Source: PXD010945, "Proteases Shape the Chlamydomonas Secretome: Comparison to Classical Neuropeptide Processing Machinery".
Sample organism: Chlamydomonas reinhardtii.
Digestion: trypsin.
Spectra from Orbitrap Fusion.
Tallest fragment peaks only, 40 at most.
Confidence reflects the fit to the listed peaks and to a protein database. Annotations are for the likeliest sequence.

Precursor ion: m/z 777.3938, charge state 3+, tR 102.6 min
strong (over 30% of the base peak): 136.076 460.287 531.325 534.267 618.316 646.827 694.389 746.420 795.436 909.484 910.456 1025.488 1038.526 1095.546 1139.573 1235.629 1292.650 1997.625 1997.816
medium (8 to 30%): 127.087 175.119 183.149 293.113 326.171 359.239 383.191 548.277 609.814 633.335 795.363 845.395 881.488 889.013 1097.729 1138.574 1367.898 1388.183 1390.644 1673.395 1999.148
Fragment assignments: {"y1 +R": 175.119, "y3 +AI": 359.239, "y4 +T": 460.287, "y5 +A": 531.325, "y6 +Y": 694.389, "y7 +T": 795.436, "y8 +D": 910.456, "y9 +D": 1025.488, "y10 +L": 1138.574, "y11 +P": 1235.629, "y11(2+)": 618.316, "y12 +G": 1292.650, "y12(2+)": 646.827, "b4": 534.267, "b5 +V": 633.335, "b6 +L": 746.420, "b7 +Y": 909.484, "b8 +E": 1038.526, "b9 +G": 1095.546, "b9(2+)": 548.277, "a7": 881.488, "internal YE": 293.113, "internal PLD": 326.171, "internal GPLD": 383.191, "imm. Y": 136.076, "y10 13C": 1139.573}
Matches:
1. YRVDVLYEGPLDDTYATAIR, almost certain
PTMs: none
Formula: C105H160N26O34
Monoisotopic mass: 2329.1590 Da
Precursor error: +0.2 ppm
Bond coverage: 15 of 19
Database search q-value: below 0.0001
Protein match: Elongation factor Tu, chloroplastic (CHLRE_12g516200v5, A8JHX9)
Protein's organism: Chlamydomonas reinhardtii